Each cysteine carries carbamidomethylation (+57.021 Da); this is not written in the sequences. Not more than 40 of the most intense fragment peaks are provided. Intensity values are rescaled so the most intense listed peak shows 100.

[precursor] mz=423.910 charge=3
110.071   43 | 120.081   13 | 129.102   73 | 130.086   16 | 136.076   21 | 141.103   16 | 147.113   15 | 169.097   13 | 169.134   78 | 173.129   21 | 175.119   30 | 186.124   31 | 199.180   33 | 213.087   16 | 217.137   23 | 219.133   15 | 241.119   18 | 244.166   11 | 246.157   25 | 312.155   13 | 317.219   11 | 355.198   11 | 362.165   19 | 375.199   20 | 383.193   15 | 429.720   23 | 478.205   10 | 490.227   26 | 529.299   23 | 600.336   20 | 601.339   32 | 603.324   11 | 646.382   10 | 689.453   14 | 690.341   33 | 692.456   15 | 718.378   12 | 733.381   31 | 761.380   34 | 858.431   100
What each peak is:
ion	m/z
y(1)	175.119
y(2)	246.157
y(3)	375.199
y(4)	490.227
y(6)	690.341
y(7)	761.380
y(8)	858.431
y(8)^2+	429.720
a(2)	199.180
Best hit: LLGKPASIDEAR
P(correct): 99%
Formula: C55H96N16O18
Theoretical neutral mass: 1268.7089 Da
Intensity explained: 33%
Cleavages seen: 7 of 11
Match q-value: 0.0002
Protein match: Nucleoside triphosphate pyrophosphatase (Rv3282, P9WK27)
Residues: 91-102
Observed mass: 1268.708 Da

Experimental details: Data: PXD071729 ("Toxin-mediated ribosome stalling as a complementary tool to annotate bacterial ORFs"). The material is from Mycobacterium tuberculosis H37Rv. Protein digestion was performed with trypsin. Instrument for these spectra: Orbitrap Eclipse.